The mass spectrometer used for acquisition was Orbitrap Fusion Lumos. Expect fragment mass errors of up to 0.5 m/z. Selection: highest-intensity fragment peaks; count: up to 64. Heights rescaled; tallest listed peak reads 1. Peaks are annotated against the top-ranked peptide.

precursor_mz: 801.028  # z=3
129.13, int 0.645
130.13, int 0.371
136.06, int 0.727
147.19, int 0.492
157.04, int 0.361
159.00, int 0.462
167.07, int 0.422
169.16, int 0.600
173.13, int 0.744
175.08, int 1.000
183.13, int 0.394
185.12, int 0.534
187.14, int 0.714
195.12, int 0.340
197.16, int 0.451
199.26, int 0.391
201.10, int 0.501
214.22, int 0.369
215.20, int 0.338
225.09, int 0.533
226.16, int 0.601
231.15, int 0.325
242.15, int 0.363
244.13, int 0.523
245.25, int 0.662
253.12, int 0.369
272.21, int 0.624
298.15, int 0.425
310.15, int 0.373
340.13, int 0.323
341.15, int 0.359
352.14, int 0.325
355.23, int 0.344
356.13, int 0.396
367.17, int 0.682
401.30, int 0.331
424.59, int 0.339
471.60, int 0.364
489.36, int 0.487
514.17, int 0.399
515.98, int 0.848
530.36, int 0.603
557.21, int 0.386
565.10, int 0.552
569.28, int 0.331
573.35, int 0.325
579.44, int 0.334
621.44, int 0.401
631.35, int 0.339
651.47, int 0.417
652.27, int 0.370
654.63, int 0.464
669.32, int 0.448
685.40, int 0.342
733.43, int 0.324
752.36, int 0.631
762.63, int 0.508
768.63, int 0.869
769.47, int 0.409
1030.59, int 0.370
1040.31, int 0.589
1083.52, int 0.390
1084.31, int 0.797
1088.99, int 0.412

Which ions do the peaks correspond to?
175.08	y1+
489.36	y4+
733.43	y6+
1088.99	y18++
225.09	b2+
669.32	b6+
197.16	a2+
768.63	precursor-H3PO4+++
136.06	immonium Y

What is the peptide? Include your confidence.
HSETTLVNIYDLS(+79.97)DEDTGRR
Match probability: 0.99